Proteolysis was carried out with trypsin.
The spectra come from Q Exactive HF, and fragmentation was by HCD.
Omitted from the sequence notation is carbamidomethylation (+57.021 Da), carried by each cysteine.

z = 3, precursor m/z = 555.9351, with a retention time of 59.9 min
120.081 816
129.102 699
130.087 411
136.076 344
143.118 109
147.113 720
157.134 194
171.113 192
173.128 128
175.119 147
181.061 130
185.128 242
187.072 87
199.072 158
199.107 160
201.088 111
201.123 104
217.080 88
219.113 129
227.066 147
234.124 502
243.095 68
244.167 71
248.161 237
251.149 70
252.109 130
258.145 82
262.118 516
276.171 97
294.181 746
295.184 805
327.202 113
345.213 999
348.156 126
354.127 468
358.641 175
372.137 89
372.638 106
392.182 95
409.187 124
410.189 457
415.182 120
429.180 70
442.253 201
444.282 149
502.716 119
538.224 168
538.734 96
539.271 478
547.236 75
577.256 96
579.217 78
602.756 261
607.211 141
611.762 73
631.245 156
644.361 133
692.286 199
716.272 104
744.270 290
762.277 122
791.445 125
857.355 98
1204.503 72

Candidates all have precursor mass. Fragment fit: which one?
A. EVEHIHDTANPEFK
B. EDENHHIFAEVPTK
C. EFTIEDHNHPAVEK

EDENHHIFAEVPTK, choice B. Compare the matched b and y ions: 2 for A, 8 for B and 1 for C.

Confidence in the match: high
Fragment matches:
  147.113 y1
  248.161 y2
  345.213 y3
  444.282 y4
  644.361 y6
  762.277 b6
  547.236 b9^2
  611.762 b10^2
  129.102 y1-H2O
  130.087 y1-NH3
  327.202 y3-H2O
  227.066 b2-H2O
  607.211 b5-H2O
  744.270 b6-H2O
  372.638 b6-H2O^2
  857.355 b7-H2O
  429.180 b7-H2O^2
  502.716 b8-H2O^2
  1204.503 b10-H2O
  602.756 b10-H2O^2
  217.080 a2
  348.156 internal FAE
  120.081 F immonium